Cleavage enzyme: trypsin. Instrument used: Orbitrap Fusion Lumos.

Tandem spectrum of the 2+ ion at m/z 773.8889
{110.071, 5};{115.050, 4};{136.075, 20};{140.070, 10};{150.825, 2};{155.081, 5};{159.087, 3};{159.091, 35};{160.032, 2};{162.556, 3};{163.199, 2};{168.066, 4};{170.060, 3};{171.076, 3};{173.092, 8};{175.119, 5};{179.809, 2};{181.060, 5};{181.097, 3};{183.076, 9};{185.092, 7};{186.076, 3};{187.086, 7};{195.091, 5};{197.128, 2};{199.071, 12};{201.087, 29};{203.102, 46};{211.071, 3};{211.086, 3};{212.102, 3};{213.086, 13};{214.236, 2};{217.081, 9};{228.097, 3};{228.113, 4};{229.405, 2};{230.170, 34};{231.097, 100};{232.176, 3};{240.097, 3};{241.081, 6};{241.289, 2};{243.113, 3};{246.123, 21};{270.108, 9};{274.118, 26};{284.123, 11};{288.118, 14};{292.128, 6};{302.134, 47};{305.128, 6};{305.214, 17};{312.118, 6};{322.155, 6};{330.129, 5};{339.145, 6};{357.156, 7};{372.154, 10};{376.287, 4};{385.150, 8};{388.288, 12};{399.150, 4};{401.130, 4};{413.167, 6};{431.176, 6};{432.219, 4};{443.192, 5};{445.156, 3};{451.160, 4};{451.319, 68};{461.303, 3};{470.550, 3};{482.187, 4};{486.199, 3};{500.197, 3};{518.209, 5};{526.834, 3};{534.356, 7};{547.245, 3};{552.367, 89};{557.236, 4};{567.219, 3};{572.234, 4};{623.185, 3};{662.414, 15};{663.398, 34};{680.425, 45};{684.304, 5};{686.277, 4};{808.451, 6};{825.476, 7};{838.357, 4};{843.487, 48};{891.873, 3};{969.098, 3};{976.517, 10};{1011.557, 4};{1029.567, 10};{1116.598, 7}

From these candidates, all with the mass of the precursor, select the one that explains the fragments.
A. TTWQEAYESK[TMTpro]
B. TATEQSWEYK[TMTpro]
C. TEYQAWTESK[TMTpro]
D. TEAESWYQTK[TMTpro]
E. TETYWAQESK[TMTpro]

The answer is D, TEAESWYQTK[TMTpro]. Count the b and y ions that match: 2 for A, 2 for B, 2 for C, 10 for D and 2 for E.

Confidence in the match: very high
Peak identities:
mz,ion
451.319,y1 +K[TMTpro]
552.367,y2 +T
680.425,y3 +Q
843.487,y4 +Y
1029.567,y5 +W
1116.598,y6 +S
231.097,b2 +TE
302.134,b3 +A
431.176,b4 +E
518.209,b5 +S
534.356,y2-18
662.414,y3-18
663.398,y3-17
825.476,y4-18
1011.557,y5-18
213.086,b2-18
284.123,b3-18
413.167,b4-18
500.197,b5-18
686.277,b6-18
203.102,a2
173.092,internal EA-28
183.076,internal EA-18
199.071,internal ES-18
201.087,internal EA
217.081,internal ES
246.123,internal SW-28
270.108,internal AES-18
274.118,internal SW
288.118,internal AES
292.128,internal YQ
312.118,internal EAE-18
330.129,internal EAE
136.075,imm. Y
159.091,imm. W
305.214,tag ion